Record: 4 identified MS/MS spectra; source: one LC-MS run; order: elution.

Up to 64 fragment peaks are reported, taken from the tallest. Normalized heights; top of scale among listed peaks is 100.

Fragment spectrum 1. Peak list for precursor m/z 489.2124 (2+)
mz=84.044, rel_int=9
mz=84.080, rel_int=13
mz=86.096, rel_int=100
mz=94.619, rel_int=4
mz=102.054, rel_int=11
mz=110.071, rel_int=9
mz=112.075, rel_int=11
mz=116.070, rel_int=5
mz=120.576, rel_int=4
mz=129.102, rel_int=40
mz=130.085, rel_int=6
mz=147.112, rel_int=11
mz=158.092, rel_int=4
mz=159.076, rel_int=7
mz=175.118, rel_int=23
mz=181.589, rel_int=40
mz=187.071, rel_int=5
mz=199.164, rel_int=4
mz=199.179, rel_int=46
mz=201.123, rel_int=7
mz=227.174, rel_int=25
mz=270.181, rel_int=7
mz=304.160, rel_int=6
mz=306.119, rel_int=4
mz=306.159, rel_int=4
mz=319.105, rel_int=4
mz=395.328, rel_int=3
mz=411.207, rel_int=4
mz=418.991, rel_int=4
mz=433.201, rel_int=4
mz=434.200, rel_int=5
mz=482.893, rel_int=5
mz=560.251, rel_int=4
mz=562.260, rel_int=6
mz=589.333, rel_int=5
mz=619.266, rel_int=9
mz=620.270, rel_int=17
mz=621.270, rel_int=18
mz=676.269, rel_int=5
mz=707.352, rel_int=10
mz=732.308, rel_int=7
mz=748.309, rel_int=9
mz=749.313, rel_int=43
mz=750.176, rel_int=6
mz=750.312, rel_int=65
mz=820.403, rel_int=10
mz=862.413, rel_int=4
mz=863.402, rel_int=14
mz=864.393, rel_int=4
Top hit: TQEEGEER [high]
Formula: C37H60N12O19
Precursor mass error: +0.5 ppm
Intensity explained: 11%
Bonds covered: 5 of 7
Protein: Diablo IAP-binding mitochondrial protein (DIABLO, Q9NR28)
Matched peaks:
mz=84.044, rel_int=9, ion=imm(E-H2O)
mz=84.080, rel_int=13, ion=unknown
mz=86.096, rel_int=100, ion=unknown
mz=94.619, rel_int=4, ion=unknown
mz=102.054, rel_int=11, ion=imm(E)
mz=110.071, rel_int=9, ion=unknown
mz=112.075, rel_int=11, ion=unknown
mz=116.070, rel_int=5, ion=unknown
mz=120.576, rel_int=4, ion=unknown
mz=129.102, rel_int=40, ion=unknown
mz=130.085, rel_int=6, ion=unknown
mz=147.112, rel_int=11, ion=unknown
mz=158.092, rel_int=4, ion=y1-NH3
mz=159.076, rel_int=7, ion=unknown
mz=175.118, rel_int=23, ion=y1
mz=181.589, rel_int=40, ion=unknown
mz=187.071, rel_int=5, ion=unknown
mz=199.164, rel_int=4, ion=unknown
mz=199.179, rel_int=46, ion=unknown
mz=201.123, rel_int=7, ion=unknown
mz=227.174, rel_int=25, ion=unknown
mz=270.181, rel_int=7, ion=unknown
mz=304.160, rel_int=6, ion=y2
mz=306.119, rel_int=4, ion=unknown
mz=306.159, rel_int=4, ion=unknown
mz=319.105, rel_int=4, ion=unknown
mz=395.328, rel_int=3, ion=unknown
mz=411.207, rel_int=4, ion=unknown
mz=418.991, rel_int=4, ion=unknown
mz=433.201, rel_int=4, ion=y3
mz=434.200, rel_int=5, ion=unknown
mz=482.893, rel_int=5, ion=unknown
mz=560.251, rel_int=4, ion=unknown
mz=562.260, rel_int=6, ion=unknown
mz=589.333, rel_int=5, ion=unknown
mz=619.266, rel_int=9, ion=y5
mz=620.270, rel_int=17, ion=unknown
mz=621.270, rel_int=18, ion=unknown
mz=676.269, rel_int=5, ion=unknown
mz=707.352, rel_int=10, ion=unknown
mz=732.308, rel_int=7, ion=unknown
mz=748.309, rel_int=9, ion=y6
mz=749.313, rel_int=43, ion=unknown
mz=750.176, rel_int=6, ion=unknown
mz=750.312, rel_int=65, ion=unknown
mz=820.403, rel_int=10, ion=unknown
mz=862.413, rel_int=4, ion=unknown
mz=863.402, rel_int=14, ion=unknown
mz=864.393, rel_int=4, ion=unknown

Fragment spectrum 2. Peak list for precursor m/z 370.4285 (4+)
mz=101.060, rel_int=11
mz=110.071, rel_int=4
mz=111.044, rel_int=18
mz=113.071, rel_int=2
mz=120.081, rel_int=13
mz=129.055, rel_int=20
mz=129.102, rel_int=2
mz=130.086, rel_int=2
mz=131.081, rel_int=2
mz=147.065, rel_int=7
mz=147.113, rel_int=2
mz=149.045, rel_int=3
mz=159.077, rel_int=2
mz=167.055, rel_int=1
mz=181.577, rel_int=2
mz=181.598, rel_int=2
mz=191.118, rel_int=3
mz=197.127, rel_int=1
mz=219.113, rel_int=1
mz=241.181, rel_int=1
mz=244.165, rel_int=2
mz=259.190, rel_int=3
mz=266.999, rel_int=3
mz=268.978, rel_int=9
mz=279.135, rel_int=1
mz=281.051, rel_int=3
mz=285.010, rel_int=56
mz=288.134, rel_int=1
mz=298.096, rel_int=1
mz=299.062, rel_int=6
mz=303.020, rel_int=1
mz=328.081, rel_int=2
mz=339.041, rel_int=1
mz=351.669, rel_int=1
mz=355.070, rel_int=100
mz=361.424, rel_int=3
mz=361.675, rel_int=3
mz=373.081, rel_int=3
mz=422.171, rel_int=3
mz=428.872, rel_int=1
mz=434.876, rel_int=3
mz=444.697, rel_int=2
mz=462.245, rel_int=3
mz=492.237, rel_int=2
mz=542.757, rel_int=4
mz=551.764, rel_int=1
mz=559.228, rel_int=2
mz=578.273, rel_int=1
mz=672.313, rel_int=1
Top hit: GTFATLSELHC[Carbamidomethyl]DK [high]
Formula: C63H99N17O22S
Precursor mass error: -1.5 ppm
Intensity explained: 14%
Bonds covered: 7 of 12
Protein: Hemoglobin subunit beta (HBB, P68871)
Matched peaks:
mz=101.060, rel_int=11, ion=unknown
mz=110.071, rel_int=4, ion=imm(H)
mz=111.044, rel_int=18, ion=unknown
mz=113.071, rel_int=2, ion=unknown
mz=120.081, rel_int=13, ion=imm(F)
mz=129.055, rel_int=20, ion=unknown
mz=129.102, rel_int=2, ion=y1-H2O
mz=130.086, rel_int=2, ion=y1-NH3
mz=131.081, rel_int=2, ion=a2
mz=147.065, rel_int=7, ion=unknown
mz=147.113, rel_int=2, ion=y1
mz=149.045, rel_int=3, ion=unknown
mz=159.077, rel_int=2, ion=b2
mz=167.055, rel_int=1, ion=unknown
mz=181.577, rel_int=2, ion=unknown
mz=181.598, rel_int=2, ion=unknown
mz=191.118, rel_int=3, ion=unknown
mz=197.127, rel_int=1, ion=unknown
mz=219.113, rel_int=1, ion=unknown
mz=241.181, rel_int=1, ion=unknown
mz=244.165, rel_int=2, ion=unknown
mz=259.190, rel_int=3, ion=unknown
mz=266.999, rel_int=3, ion=unknown
mz=268.978, rel_int=9, ion=unknown
mz=279.135, rel_int=1, ion=unknown
mz=281.051, rel_int=3, ion=unknown
mz=285.010, rel_int=56, ion=unknown
mz=288.134, rel_int=1, ion=b3-H2O
mz=298.096, rel_int=1, ion=unknown
mz=299.062, rel_int=6, ion=unknown
mz=303.020, rel_int=1, ion=unknown
mz=328.081, rel_int=2, ion=unknown
mz=339.041, rel_int=1, ion=unknown
mz=351.669, rel_int=1, ion=unknown
mz=355.070, rel_int=100, ion=unknown
mz=361.424, rel_int=3, ion=unknown
mz=361.675, rel_int=3, ion=unknown
mz=373.081, rel_int=3, ion=unknown
mz=422.171, rel_int=3, ion=y3
mz=428.872, rel_int=1, ion=unknown
mz=434.876, rel_int=3, ion=unknown
mz=444.697, rel_int=2, ion=y7^2
mz=462.245, rel_int=3, ion=unknown
mz=492.237, rel_int=2, ion=y8-H2O^2
mz=542.757, rel_int=4, ion=y9-H2O^2
mz=551.764, rel_int=1, ion=y9^2
mz=559.228, rel_int=2, ion=y4
mz=578.273, rel_int=1, ion=y10-H2O^2
mz=672.313, rel_int=1, ion=y5

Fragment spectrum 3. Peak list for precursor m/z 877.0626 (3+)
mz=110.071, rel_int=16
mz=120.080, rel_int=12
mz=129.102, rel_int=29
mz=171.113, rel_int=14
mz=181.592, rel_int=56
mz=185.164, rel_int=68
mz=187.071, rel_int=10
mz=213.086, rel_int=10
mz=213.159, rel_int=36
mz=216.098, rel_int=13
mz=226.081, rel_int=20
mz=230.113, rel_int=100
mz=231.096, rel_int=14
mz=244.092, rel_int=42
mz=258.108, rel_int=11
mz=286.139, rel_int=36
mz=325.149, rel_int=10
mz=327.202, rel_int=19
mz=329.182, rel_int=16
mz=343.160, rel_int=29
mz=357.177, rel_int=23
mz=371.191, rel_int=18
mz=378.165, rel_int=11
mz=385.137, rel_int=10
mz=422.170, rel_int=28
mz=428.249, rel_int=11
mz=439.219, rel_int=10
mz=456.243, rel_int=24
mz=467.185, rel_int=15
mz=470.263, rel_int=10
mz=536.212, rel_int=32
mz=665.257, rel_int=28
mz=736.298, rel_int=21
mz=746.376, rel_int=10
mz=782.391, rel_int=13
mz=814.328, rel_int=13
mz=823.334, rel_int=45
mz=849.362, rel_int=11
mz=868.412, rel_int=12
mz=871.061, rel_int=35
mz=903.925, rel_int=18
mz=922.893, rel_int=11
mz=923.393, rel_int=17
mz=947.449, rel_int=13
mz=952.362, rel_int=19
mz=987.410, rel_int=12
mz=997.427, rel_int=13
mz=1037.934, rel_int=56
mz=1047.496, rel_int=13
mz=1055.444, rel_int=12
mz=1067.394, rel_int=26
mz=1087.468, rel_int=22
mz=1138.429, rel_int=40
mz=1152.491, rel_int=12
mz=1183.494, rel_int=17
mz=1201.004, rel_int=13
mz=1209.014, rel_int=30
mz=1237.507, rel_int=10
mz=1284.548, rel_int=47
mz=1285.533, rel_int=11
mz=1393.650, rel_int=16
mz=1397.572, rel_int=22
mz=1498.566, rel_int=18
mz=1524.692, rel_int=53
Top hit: LVNEVTEFAKTC[Carbamidomethyl]VADESAENC[Carbamidomethyl]DK [very high]
Formula: C108H173N29O43S2
Precursor mass error: -0.9 ppm
Intensity explained: 64%
Bonds covered: 17 of 22
Protein: Albumin (ALB, P02768)
Matched peaks:
mz=110.071, rel_int=16, ion=unknown
mz=120.080, rel_int=12, ion=imm(F)
mz=129.102, rel_int=29, ion=y1-H2O
mz=171.113, rel_int=14, ion=internal VA
mz=181.592, rel_int=56, ion=unknown
mz=185.164, rel_int=68, ion=a2
mz=187.071, rel_int=10, ion=internal AD
mz=213.086, rel_int=10, ion=internal TE-H2O
mz=213.159, rel_int=36, ion=b2
mz=216.098, rel_int=13, ion=internal NE-CO
mz=226.081, rel_int=20, ion=internal NE-H2O
mz=230.113, rel_int=100, ion=unknown
mz=231.096, rel_int=14, ion=internal TE
mz=244.092, rel_int=42, ion=internal NE
mz=258.108, rel_int=11, ion=unknown
mz=286.139, rel_int=36, ion=internal VAD
mz=325.149, rel_int=10, ion=internal VNE-H2O
mz=327.202, rel_int=19, ion=b3
mz=329.182, rel_int=16, ion=unknown
mz=343.160, rel_int=29, ion=internal VNE
mz=357.177, rel_int=23, ion=unknown
mz=371.191, rel_int=18, ion=unknown
mz=378.165, rel_int=11, ion=internal TEF
mz=385.137, rel_int=10, ion=unknown
mz=422.170, rel_int=28, ion=y3
mz=428.249, rel_int=11, ion=a4
mz=439.219, rel_int=10, ion=b4-NH3
mz=456.243, rel_int=24, ion=b4
mz=467.185, rel_int=15, ion=unknown
mz=470.263, rel_int=10, ion=unknown
mz=536.212, rel_int=32, ion=y4
mz=665.257, rel_int=28, ion=y5
mz=736.298, rel_int=21, ion=y6
mz=746.376, rel_int=10, ion=b13^2
mz=782.391, rel_int=13, ion=unknown
mz=814.328, rel_int=13, ion=unknown
mz=823.334, rel_int=45, ion=y7
mz=849.362, rel_int=11, ion=y15^2
mz=868.412, rel_int=12, ion=unknown
mz=871.061, rel_int=35, ion=prec-H2O^3
mz=903.925, rel_int=18, ion=b16^2
mz=922.893, rel_int=11, ion=y16^2
mz=923.393, rel_int=17, ion=y16^2 13C
mz=947.449, rel_int=13, ion=b17^2
mz=952.362, rel_int=19, ion=y8
mz=987.410, rel_int=12, ion=y17^2
mz=997.427, rel_int=13, ion=unknown
mz=1037.934, rel_int=56, ion=y18^2
mz=1047.496, rel_int=13, ion=b19^2
mz=1055.444, rel_int=12, ion=unknown
mz=1067.394, rel_int=26, ion=y9
mz=1087.468, rel_int=22, ion=y19^2
mz=1138.429, rel_int=40, ion=y10
mz=1152.491, rel_int=12, ion=unknown
mz=1183.494, rel_int=17, ion=unknown
mz=1201.004, rel_int=13, ion=unknown
mz=1209.014, rel_int=30, ion=y21^2
mz=1237.507, rel_int=10, ion=y11
mz=1284.548, rel_int=47, ion=unknown
mz=1285.533, rel_int=11, ion=unknown
mz=1393.650, rel_int=16, ion=unknown
mz=1397.572, rel_int=22, ion=unknown
mz=1498.566, rel_int=18, ion=y13
mz=1524.692, rel_int=53, ion=unknown

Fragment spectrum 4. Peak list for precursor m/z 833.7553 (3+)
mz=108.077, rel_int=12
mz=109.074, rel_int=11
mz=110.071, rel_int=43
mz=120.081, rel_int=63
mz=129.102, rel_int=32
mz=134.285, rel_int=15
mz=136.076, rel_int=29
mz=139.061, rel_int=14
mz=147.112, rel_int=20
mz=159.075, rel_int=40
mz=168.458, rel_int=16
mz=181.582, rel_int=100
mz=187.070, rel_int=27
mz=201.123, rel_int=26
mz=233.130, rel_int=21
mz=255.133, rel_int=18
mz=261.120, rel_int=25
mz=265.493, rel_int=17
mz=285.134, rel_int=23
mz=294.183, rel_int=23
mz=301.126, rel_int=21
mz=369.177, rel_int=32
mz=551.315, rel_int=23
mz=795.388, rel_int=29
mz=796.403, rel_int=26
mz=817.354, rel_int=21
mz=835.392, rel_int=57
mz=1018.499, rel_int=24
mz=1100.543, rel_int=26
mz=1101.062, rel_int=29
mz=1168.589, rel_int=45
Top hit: DAISIFHYAKGQPYIDEVGTFK [high]
Formula: C117H171N27O34
Precursor mass error: -1.6 ppm
Intensity explained: 59%
Bonds covered: 9 of 21
Protein: Myelin protein P0 (MPZ, P25189)
Matched peaks:
mz=108.077, rel_int=12, ion=unknown
mz=109.074, rel_int=11, ion=unknown
mz=110.071, rel_int=43, ion=imm(H)
mz=120.081, rel_int=63, ion=imm(F)
mz=129.102, rel_int=32, ion=y1-H2O
mz=134.285, rel_int=15, ion=unknown
mz=136.076, rel_int=29, ion=imm(Y)
mz=139.061, rel_int=14, ion=unknown
mz=147.112, rel_int=20, ion=y1
mz=159.075, rel_int=40, ion=a2
mz=168.458, rel_int=16, ion=unknown
mz=181.582, rel_int=100, ion=unknown
mz=187.070, rel_int=27, ion=b2
mz=201.123, rel_int=26, ion=internal IS
mz=233.130, rel_int=21, ion=unknown
mz=255.133, rel_int=18, ion=unknown
mz=261.120, rel_int=25, ion=unknown
mz=265.493, rel_int=17, ion=unknown
mz=285.134, rel_int=23, ion=internal FH
mz=294.183, rel_int=23, ion=y2
mz=301.126, rel_int=21, ion=unknown
mz=369.177, rel_int=32, ion=b4-H2O
mz=551.315, rel_int=23, ion=y5
mz=795.388, rel_int=29, ion=y7
mz=796.403, rel_int=26, ion=b14^2
mz=817.354, rel_int=21, ion=unknown
mz=835.392, rel_int=57, ion=unknown
mz=1018.499, rel_int=24, ion=b9
mz=1100.543, rel_int=26, ion=y19^2
mz=1101.062, rel_int=29, ion=unknown
mz=1168.589, rel_int=45, ion=y10

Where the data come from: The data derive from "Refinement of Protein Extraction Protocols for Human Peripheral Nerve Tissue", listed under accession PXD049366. The sample comes from Homo sapiens. Experimental condition: material: sural nerve tissue, fresh frozen; extract: RIPA buffer, Bullet Blender. Proteolysis was carried out with trypsin. Spectra were acquired by HCD fragmentation; the instrument was Orbitrap Eclipse.